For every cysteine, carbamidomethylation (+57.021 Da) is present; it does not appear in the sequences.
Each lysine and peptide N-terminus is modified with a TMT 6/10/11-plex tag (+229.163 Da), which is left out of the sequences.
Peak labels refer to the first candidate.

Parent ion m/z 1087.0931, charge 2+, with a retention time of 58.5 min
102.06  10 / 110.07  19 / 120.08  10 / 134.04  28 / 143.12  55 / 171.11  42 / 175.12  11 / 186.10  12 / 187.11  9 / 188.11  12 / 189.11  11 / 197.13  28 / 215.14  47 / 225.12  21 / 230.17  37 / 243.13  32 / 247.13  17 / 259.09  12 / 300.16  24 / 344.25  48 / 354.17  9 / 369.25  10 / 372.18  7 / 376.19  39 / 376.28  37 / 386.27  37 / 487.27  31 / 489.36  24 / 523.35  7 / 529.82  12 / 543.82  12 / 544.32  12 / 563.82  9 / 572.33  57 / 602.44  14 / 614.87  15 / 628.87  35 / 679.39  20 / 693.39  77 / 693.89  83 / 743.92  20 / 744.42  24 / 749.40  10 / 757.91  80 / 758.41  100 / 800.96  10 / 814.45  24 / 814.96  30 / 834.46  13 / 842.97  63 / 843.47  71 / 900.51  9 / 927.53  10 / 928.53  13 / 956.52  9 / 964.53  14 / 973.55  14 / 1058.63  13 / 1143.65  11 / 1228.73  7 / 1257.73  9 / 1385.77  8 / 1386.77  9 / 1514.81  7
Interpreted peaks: y1 (134.04), y2 (247.13), b1 (386.27), b6 (973.55), b8 (1143.65), b8^2 (572.33), b9^2 (628.87), b10 (1385.77), b10^2 (693.39), b11 (1514.81), b11^2 (757.91), b12^2 (814.45), b13^2 (842.97), b6-NH3 (956.52), b8-NH3^2 (563.82), b11-NH3^2 (749.40), b13-NH3^2 (834.46), internal GLE (300.16), internal LEE-H2O (354.17), internal LEE (372.18), imm(E) (102.06), imm(F) (120.08), intact tag (230.17), b10^2+i (693.89), b11^2+i (758.41), b12^2+i (814.96), b13^2+i (843.47), b10+i (1386.77)
Sequence: RPFTQNLGLEELGIELD
Chance of being right: 0.99
Other possibilities: none found
PTMs: only the fixed ones
Elemental formula: C94[13C]4H158N23[15N]O31
Monoisotopic mass: 2172.1629 Da
Error: +4.0 ppm
Bonds covered: 10 of 16
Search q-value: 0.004
Observed mass: 2172.172 Da
Residues whose order the peaks leave open: P2-N6, L7-G8, I14-E15

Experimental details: organism=Mus musculus. Recorded for this sample: strain: C57BL/6 background; material: tibialis anterior muscle; health: mixed: healthy and Duchenne muscular dystrophy models; time: 80 weeks of age; multiplexed genotypes: wild type, mdx, mdx52 (3 mice each); fraction: IEF fraction 31. Proteins were cut into peptides with trypsin. Instrument: Q Exactive; fragmentation: HCD.